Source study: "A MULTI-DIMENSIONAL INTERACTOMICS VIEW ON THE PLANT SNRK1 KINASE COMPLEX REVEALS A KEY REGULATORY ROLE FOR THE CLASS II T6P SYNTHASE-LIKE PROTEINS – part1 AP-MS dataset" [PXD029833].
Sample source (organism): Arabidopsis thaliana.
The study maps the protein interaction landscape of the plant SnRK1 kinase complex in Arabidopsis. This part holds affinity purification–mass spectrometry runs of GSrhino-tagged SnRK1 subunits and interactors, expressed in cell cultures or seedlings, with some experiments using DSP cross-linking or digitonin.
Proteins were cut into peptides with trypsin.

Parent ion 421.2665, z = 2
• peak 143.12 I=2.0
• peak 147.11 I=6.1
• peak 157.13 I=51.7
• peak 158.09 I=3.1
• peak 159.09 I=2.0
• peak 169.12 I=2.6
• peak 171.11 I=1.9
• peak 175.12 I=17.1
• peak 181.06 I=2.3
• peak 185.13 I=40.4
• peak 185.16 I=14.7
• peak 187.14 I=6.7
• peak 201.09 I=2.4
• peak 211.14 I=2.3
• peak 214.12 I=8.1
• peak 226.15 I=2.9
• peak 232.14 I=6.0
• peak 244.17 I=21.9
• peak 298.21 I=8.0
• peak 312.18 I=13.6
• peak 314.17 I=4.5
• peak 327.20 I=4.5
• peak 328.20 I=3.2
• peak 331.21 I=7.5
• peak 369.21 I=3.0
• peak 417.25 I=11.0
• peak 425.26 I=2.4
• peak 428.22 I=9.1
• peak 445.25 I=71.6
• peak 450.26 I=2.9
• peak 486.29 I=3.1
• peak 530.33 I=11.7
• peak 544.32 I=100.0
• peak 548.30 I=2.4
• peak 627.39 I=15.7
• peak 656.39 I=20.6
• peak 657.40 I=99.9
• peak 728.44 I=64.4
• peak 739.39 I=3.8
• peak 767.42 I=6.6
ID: LAIVNVGR - firm, 99%
Monoisotopic mass: 840.5181 Da | Precursor mass error: +0.4 ppm | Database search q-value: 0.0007 | Neutral mass: 840.518 Da | Residues the ladder does not order: none
Fragment ions: 157.13 a(2), 158.09 y(1)-NH3, 175.12 y(1), 185.13 b(2), 214.12 int VN, 232.14 y(2), 298.21 b(3), 327.20 int IVN, 331.21 y(3), 428.22 y(4)-NH3, 445.25 y(4), 544.32 y(5), 657.40 y(6), 728.44 y(7)